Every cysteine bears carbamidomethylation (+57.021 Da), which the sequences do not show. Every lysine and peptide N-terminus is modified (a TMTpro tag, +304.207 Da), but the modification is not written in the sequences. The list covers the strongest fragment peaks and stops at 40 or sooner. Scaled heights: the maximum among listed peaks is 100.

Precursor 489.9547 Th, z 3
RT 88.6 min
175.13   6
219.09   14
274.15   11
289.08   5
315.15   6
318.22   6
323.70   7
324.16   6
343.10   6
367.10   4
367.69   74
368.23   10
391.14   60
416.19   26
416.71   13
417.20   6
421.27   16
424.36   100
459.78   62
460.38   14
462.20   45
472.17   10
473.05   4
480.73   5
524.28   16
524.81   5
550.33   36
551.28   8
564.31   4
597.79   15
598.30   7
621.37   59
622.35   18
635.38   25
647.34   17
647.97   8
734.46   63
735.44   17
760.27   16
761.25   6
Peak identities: 175.13 y(1), 274.15 y(2), 421.27 y(3), 550.33 y(4), 621.37 y(5), 564.31 b(3), 635.38 b(4), 424.36 b(6)++, 459.78 b(7)++, 524.28 b(8)++, 597.79 b(9)++, 647.34 b(10)++, 367.69 y(6)++ or b(5)++, 734.46 y(6) or b(5), 551.28 y(4) M+1, 622.35 y(5) M+1
Best match: STAAVIAEFVR (99%)
Formula: C60[13C]7H111N15[15N]2O19 | Theoretical neutral mass: 1466.8418 Da | Intensity explained: 63% | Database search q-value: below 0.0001 | From protein: TerD domain-containing protein (KY5_5934c, A0A291QH69) | Organism: Streptomyces formicae | Observed mass: 1466.842 Da

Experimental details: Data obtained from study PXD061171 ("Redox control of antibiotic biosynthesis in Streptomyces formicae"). Species: Streptomyces formicae. Sample conditions: material: whole-cell biomass; medium: SFM agar; time: 5 days growth. Protease for the digest: trypsin. Instrument: Orbitrap Eclipse, CID. Low-resolution MS/MS; allow 0.5 m/z on fragment masses.